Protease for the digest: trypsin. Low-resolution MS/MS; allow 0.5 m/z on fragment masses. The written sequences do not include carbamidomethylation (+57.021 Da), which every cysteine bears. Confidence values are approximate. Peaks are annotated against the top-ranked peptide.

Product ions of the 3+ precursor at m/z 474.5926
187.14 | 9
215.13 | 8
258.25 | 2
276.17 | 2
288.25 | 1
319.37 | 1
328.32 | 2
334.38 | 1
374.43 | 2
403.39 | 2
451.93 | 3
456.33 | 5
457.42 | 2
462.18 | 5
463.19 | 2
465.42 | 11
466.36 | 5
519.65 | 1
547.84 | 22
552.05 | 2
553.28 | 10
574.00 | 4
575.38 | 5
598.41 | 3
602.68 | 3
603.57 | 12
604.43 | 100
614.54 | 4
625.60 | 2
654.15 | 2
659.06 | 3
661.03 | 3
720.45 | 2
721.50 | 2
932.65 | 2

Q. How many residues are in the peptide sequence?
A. Peptide length = 13 residues.

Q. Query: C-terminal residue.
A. Lysine, K.

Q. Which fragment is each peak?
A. 276.17: y2+ +EK, 547.84: y10++, 604.43: y11++ +L, 661.03: y12++ +L, 215.13: b2+ +TL, 574.00: b11++, 187.14: a2+

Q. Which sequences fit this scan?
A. TLLYAINGGKDEK
Probability correct: 99%

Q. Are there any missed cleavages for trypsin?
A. 1 left uncut: after K10.

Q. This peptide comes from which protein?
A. Formate acetyltransferase (pflB, Q99WZ7), residues 436 to 448.

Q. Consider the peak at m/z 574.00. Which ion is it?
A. The annotation at m/z 574.00 is b11++, which stands for the first 11 residues (TLLYAINGGKD), charge 2+.